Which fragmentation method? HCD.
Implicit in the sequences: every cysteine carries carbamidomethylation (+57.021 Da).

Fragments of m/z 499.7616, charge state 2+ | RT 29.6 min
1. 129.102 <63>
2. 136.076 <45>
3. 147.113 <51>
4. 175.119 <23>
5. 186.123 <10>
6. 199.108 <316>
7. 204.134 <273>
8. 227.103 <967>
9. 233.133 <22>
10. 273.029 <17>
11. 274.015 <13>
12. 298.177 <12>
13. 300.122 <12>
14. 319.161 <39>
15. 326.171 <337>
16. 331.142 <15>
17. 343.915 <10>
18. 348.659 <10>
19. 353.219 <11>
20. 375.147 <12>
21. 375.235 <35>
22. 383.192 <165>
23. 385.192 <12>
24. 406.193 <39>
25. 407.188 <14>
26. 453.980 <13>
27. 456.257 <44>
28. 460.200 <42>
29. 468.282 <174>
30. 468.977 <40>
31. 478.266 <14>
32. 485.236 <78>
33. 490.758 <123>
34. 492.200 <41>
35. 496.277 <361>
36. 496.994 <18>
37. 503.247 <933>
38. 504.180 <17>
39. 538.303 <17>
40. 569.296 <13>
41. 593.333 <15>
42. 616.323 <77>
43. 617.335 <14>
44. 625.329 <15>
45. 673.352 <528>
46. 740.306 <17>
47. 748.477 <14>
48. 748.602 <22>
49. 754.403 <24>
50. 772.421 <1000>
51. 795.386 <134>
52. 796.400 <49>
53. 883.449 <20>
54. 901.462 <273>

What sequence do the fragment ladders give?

Precursor m/z = 499.7616, charge = 2+, neutral mass = 997.509 Da.

y ions read from the C-terminal end; the starting point is water plus a proton (19.018):
y1 147.113: +128.095 = K
y2 204.134: +57.021 = G
y3 319.161: +115.027 = D
y4 406.193: +87.032 = S
y5 503.247: +97.054 = P
y7 673.352: +170.105 = possibly A + V, or G + L/I
y8 772.421: +99.069 = V
y9 901.462: +129.041 = E
Step from the final y ion to the whole peptide (MH+): 97.05 = P

The b series is read from the N-terminus and starts from a proton (1.007):
b2 227.103: +226.096 = possibly E + P
b3 326.171: +99.068 = V
b4 383.192: +57.021 = G
b5 496.277: +113.085 = L/I
b6 593.333: +97.056 = P
b8 795.386: +202.053 = possibly D + S
Between the last b ion and the whole peptide (MH+ - H2O): 185.12 = possibly G + K

The match is PEVGIPSDGK (calculated mass 997.508 Da). The mass differences alone cannot distinguish L from I.

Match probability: 99%
Explained peaks: 147.113 is y1, 204.134 is y2, 319.161 is y3, 406.193 is y4, 503.247 is y5, 673.352 is y7, 772.421 is y8, 901.462 is y9, 227.103 is b2, 326.171 is b3, 383.192 is b4, 496.277 is b5, 593.333 is b6, 795.386 is b8, 129.102 is y1-H2O, 186.123 is y2-H2O, 485.236 is y5-H2O, 754.403 is y8-H2O, 883.449 is y9-H2O, 478.266 is b5-H2O, 199.108 is a2, 298.177 is a3, 468.282 is a5, 490.758 is parent-H2O^2+, 300.122 is int(PSD)